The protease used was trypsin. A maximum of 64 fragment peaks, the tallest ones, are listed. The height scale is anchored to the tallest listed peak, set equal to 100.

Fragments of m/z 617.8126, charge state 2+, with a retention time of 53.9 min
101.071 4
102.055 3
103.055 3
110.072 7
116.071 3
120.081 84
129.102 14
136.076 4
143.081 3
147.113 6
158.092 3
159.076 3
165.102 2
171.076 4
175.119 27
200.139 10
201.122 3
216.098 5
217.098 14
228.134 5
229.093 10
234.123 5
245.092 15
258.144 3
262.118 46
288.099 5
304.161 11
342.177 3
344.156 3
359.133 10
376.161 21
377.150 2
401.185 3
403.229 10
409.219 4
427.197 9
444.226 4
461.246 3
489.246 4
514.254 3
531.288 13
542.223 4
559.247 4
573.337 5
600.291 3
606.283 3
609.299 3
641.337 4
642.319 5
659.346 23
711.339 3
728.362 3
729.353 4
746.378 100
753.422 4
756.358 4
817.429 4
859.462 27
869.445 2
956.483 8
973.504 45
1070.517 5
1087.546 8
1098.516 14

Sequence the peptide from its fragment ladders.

The precursor ion (m/z 617.8126, charge 2+) has a neutral mass of 1233.611 Da.

Series: y; read from: C-terminus; start: water plus a proton (19.018):
y1 175.119: +156.101 = R
y2 304.161: +129.042 = E
y3 403.229: +99.068 = V
y4 531.288: +128.059 = Q
y5 659.346: +128.058 = Q
y6 746.378: +87.032 = S
y7 859.462: +113.084 = L/I
y8 973.504: +114.042 = N
y9 1087.546: +114.042 = N
Gap between the last y ion and the whole peptide (MH+): 147.07 = F

With a proton (1.007) as the starting point, the b ladder from the N-terminus reads:
b2 262.118: +261.111 = a gap that fits F + N (order open)
b3 376.161: +114.043 = N
b4 489.246: +113.085 = L/I

Matched peptide: FNNLSQQVER. Calculated mass: 1233.610 Da. The masses do not tell L from I, so that choice is not read from the ladders.

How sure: very high, 99%
Matched peaks: 175.119 = y1; 304.161 = y2; 403.229 = y3; 531.288 = y4; 659.346 = y5; 746.378 = y6; 859.462 = y7; 973.504 = y8; 1087.546 = y9; 262.118 = b2; 376.161 = b3; 489.246 = b4; 158.092 = y1-NH3; 641.337 = y5-H2O; 642.319 = y5-NH3; 728.362 = y6-H2O; 729.353 = y6-NH3; 956.483 = y8-NH3; 1070.517 = y9-NH3; 245.092 = b2-NH3; 359.133 = b3-NH3; 559.247 = b5-NH3; 234.123 = a2; 609.299 = precursor-NH3²⁺; 200.139 = NL-CO internal; 201.122 = LS internal; 216.098 = SQ internal; 228.134 = NL internal; 229.093 = NN internal; 342.177 = NNL internal; 344.156 = SQQ internal; 101.071 = Imm-Q; 102.055 = Imm-E; 120.081 = Imm-F